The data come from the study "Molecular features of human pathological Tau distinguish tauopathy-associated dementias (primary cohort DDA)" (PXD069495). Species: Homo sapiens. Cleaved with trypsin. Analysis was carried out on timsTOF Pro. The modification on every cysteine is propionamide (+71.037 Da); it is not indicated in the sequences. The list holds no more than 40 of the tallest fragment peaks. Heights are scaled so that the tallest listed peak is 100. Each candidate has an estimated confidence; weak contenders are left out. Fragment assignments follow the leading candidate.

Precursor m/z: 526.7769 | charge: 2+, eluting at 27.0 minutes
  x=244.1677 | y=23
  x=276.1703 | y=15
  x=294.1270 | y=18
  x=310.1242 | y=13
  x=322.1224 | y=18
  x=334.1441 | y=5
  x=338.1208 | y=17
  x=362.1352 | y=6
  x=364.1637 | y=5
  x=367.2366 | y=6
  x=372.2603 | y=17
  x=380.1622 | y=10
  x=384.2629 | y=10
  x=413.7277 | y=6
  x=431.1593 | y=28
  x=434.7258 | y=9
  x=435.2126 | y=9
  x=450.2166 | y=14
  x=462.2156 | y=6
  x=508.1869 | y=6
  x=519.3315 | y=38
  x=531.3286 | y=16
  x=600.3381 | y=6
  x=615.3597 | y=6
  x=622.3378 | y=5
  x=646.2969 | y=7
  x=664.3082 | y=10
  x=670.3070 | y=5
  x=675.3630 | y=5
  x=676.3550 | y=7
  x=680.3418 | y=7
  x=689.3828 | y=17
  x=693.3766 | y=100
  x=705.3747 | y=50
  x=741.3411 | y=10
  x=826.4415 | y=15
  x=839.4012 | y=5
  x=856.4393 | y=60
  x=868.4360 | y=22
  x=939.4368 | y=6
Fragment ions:
689.3828	y6+
826.4415	y7+
664.3082	b6+
646.2969	b6-H2O+
413.7277	y7++
600.3381	y5-H2O+
364.1637	b3+
Interpretation: PEHAQTLEK
Confidence: 65%
Next best: none in contention
Neutral mass: 1051.539 Da